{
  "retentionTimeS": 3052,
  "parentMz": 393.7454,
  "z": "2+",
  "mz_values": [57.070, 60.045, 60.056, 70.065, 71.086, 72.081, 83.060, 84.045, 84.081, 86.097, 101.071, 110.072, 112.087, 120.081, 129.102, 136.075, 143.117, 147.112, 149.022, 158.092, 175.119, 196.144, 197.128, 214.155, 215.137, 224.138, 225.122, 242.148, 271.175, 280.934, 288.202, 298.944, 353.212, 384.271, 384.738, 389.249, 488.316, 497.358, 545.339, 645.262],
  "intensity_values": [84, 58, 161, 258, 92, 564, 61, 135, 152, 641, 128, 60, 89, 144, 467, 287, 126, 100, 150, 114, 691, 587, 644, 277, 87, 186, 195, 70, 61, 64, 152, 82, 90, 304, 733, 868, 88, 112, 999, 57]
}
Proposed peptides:
* QLGVTIR [99%]
Mods: none | Molecular formula: C34H63N11O10 | Precursor mass error: +0.4 ppm | Bonds covered: 5 of 6 | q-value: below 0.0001 | Source protein: NAD(FAD) dehydrogenase (BATR1942_12820, A0ABM5M085) | Position in protein: 123-129 | Organism: Bacillus atrophaeus | Measured neutral mass: 785.476 Da | Stretches of unproven order: Q1-L2
Annotation:
72.081: Imm-V
84.045: Imm-Q-NH3
86.097: Imm-L/I
101.071: a1
112.087: Imm-R-NH3
158.092: y1-NH3
175.119: y1
197.128: internal TI-H2O
214.155: a2
215.137: internal TI
224.138: b2-H2O
225.122: b2-NH3
242.148: b2
271.175: a3
288.202: y2
384.738: prec-H2O++
389.249: y3
488.316: y4
545.339: y5

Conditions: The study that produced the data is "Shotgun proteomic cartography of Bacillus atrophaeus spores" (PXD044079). The origin of the sample is Bacillus atrophaeus ATCC 9372. The sample: strain: ATCC 9372; material: spores; extract: SDS-PAGE single band, trypsin digest. Digestion was done with trypsin. Acquisition instrument: Q Exactive HF.